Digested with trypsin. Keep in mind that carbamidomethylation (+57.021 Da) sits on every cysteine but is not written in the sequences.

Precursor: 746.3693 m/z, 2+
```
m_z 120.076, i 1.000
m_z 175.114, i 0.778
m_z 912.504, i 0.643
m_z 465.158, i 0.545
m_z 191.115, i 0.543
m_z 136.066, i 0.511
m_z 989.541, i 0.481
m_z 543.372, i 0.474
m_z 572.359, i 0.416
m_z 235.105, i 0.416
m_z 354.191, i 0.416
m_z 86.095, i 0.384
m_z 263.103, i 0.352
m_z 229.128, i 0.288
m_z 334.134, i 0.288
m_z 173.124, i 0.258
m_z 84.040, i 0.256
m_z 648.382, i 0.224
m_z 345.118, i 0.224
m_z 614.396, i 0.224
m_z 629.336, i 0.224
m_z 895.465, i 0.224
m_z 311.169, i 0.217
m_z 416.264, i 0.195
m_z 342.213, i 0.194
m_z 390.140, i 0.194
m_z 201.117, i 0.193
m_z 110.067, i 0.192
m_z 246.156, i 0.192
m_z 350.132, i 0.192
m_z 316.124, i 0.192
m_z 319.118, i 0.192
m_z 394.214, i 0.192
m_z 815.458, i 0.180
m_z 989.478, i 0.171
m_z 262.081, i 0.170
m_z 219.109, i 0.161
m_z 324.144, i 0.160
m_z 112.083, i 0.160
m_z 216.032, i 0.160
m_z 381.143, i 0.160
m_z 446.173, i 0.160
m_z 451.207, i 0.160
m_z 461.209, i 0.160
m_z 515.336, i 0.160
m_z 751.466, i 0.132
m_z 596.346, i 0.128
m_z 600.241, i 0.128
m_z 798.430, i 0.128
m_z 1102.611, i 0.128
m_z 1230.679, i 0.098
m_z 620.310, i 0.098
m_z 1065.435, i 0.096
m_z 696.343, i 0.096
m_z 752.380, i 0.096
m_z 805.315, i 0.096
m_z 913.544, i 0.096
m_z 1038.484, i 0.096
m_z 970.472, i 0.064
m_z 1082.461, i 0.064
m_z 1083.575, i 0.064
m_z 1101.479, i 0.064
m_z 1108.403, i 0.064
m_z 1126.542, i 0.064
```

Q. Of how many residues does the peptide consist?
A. It contains 14 residues.

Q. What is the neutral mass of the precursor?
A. By the relation M = (m/z − 1.00728) × 2, M is 1490.724 Da.

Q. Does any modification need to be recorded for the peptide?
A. Yes. On the peptide: oxidation on M1.

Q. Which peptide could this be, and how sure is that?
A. M(ox)NGALPEDFAAIAR (high)

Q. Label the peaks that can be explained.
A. Imm-L/I 86.095; y1 175.114; y2-NH3 229.128; y2 246.156; b2 262.081; b3 319.118; y3-NH3 342.213; b4 390.140; y6 648.382; y9 989.478; y10 1102.611; y12 1230.679

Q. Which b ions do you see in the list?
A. b2, b3 and b4.

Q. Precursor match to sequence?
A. The error is +3.5 ppm relative to the theoretical m/z of 746.3667.

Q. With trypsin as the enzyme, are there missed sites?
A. The peptide contains none.